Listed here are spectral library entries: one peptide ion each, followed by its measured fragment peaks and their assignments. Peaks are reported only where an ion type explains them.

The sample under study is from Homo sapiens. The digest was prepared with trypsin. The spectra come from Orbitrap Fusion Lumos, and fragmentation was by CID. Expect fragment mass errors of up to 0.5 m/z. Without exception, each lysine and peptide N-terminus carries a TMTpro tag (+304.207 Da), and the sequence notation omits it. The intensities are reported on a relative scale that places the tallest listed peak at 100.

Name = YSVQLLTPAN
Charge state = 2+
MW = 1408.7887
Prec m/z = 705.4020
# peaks
peak(1109.59, 100) (b7);
peak(696.27, 56) (prec-18(2+));
peak(301.20, 36) (y3);
peak(1008.55, 31) (b6);
peak(554.97, 21) (b2);
peak(402.04, 18) (y4);
peak(782.32, 5) (b4);
peak(628.28, 5) (y6);
peak(895.42, 4) (b5)
Estimated confidence: high